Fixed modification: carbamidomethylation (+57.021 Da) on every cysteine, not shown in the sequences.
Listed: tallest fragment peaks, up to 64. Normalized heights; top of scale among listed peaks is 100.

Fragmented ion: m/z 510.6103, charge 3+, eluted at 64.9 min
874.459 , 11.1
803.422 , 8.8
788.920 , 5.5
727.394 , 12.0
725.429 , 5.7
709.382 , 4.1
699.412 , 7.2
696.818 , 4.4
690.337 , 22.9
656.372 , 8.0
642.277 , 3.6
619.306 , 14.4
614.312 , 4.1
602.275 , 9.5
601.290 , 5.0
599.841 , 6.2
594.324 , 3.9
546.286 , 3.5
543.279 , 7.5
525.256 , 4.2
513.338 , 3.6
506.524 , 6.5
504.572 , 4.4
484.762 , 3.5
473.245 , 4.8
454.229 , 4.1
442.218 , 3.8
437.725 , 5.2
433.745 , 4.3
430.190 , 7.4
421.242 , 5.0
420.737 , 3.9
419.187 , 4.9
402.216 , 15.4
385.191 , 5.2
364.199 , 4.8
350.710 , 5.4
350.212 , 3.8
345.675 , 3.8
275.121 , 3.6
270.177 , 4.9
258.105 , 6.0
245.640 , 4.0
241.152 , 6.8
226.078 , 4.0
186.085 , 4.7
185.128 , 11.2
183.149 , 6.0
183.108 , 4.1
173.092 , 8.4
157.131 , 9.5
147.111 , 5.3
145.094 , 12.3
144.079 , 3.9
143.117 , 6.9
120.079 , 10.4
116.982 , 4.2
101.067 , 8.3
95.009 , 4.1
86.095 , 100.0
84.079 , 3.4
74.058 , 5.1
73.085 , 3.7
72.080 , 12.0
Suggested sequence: TAAEGLLALAQNETK - very high, 99%
Modifications: none
Precursor error: -0.4 ppm
Share of listed intensity explained: 54%
Cleavages seen: 8 of 14
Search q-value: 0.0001
Protein match: Elongation factor Ts, mitochondrial (EFTS, W9S906)
Observed mass: 1528.809 Da
Residues whose order the peaks leave open: T1-A2, A3-G5, Q11-T14
Peak annotations:
L/I immonium: 86.095
y6: 690.337
y7^2: 402.216
y5: 619.306
a2: 145.094
b8: 727.394
int. LA: 185.128
y8: 874.459
y5-NH3: 602.275
y7: 803.422
b2: 173.092
b7: 656.372
b6: 543.279
b5: 430.190
y1: 147.111
y5-H2O: 601.290
b8-H2O: 709.382
y6^2: 345.675
K-NH3 immonium: 84.079

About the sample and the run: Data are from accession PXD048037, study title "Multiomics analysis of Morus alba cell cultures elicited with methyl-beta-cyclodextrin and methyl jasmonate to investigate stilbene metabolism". Species: Morus alba. The sample: material: suspension culture cells; extract: total protein, phenol extraction, tryptic digest. enzyme=trypsin. Acquired on 6550 iFunnel Q-TOF LC/MS with CID.